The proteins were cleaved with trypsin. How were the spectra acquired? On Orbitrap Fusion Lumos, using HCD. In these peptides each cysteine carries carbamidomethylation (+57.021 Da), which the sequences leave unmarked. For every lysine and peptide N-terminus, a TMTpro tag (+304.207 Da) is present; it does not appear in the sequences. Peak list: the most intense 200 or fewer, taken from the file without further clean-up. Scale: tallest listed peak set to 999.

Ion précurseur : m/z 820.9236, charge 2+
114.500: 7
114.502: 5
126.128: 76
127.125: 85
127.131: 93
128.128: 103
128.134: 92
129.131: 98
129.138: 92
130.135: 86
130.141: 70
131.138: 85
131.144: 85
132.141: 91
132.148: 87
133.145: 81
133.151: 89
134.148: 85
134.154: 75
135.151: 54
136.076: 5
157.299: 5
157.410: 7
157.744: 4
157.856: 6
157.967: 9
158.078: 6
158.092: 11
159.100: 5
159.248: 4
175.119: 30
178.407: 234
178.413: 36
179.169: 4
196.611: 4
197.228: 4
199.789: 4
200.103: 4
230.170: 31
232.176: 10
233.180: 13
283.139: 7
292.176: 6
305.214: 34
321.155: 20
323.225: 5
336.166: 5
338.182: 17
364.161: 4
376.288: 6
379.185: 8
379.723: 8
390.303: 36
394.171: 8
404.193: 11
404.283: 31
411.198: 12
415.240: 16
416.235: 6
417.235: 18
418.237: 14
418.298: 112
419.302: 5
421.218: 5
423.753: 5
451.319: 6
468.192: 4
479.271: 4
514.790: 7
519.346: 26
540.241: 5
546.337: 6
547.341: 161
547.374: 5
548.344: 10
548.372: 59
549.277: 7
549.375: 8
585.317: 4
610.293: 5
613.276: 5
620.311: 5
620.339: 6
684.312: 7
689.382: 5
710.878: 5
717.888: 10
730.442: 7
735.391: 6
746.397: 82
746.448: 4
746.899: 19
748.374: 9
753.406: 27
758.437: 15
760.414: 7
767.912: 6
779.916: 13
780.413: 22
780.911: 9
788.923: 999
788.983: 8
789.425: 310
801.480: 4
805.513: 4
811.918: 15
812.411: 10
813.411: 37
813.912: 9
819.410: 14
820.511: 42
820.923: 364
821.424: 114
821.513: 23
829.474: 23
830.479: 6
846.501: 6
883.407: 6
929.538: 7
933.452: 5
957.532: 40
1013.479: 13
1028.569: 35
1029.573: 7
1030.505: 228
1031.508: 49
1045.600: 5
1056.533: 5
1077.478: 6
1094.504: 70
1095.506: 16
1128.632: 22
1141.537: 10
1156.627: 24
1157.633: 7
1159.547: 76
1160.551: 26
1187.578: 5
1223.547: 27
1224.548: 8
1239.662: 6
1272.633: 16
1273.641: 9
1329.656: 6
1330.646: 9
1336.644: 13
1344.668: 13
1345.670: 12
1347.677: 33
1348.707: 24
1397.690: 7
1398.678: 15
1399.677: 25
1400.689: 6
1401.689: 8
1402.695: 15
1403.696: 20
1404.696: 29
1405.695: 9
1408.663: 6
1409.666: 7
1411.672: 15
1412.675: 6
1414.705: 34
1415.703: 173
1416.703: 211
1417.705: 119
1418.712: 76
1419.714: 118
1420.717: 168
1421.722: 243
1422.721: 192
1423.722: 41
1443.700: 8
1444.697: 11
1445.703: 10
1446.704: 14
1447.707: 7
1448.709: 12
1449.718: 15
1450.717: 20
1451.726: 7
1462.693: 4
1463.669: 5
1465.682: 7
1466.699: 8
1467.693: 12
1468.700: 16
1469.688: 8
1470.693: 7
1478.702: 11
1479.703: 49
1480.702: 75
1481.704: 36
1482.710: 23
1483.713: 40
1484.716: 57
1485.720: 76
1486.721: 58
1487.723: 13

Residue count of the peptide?
Residues: 11.

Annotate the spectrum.
175.119 is y(1) | 338.182 is y(2) | 613.276 is y(4) | 684.312 is y(5) | 883.407 is y(7) | 1094.504 is y(9) | 1223.547 is y(10) | 418.298 is b(1) | 547.341 is b(2) | 758.437 is b(4) | 829.474 is b(5) | 957.532 is b(6) | 1028.569 is b(7) | 1156.627 is b(8) | 158.092 is y(1)-NH3 | 321.155 is y(2)-NH3 | 421.218 is y(3)-CH4SO | 468.192 is y(3)-NH3 | 549.277 is y(4)-CH4SO | 620.311 is y(5)-CH4SO | 748.374 is y(6)-CH4SO | 819.410 is y(7)-CH4SO | 933.452 is y(8)-CH4SO | 1030.505 is y(9)-CH4SO | 1077.478 is y(9)-NH3 | 1159.547 is y(10)-CH4SO | 1239.662 is b(9)-CH4SO | 1448.709 is b(10)-H2O | 390.303 is a(1) | 519.346 is a(2) | 730.442 is a(4) | 801.480 is a(5) | 929.538 is a(6) | 1128.632 is a(8) | 788.923 is prec-CH4SO^2 | 811.918 is prec-H2O^2 | 820.923 is prec^2 | 136.076 is Imm-Y | 305.214 is cleaved tag | 126.128 is reporter | 127.125 is reporter | 127.131 is reporter | 128.128 is reporter | 128.134 is reporter | 129.131 is reporter | 129.138 is reporter | 130.135 is reporter | 130.141 is reporter | 131.138 is reporter | 131.144 is reporter | 132.141 is reporter | 132.148 is reporter | 133.145 is reporter | 133.151 is reporter | 134.148 is reporter | 134.154 is reporter | 135.151 is reporter | 419.302 is b(1) 13C | 548.344 is b(2) 13C | 789.425 is prec-CH4SO^2 13C | 821.424 is prec^2 13C | 830.479 is b(5) 13C | 1029.573 is b(7) 13C | 1031.508 is y(9)-CH4SO 13C | 1095.506 is y(9) 13C | 1157.633 is b(8) 13C | 1160.551 is y(10)-CH4SO 13C | 1224.548 is y(10) 13C | 1449.718 is b(10)-H2O 13C | 1450.717 is b(10)-H2O 13C2 | 1451.726 is b(10)-H2O 13C3

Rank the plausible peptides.
LEPNAQAQM[Oxidation]YR
Assignment confidence: near certain

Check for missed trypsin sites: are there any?
It has none.

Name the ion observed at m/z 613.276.
For m/z 613.276, the assignment is y(4): the last 4 residues (QMYR), charge 1+.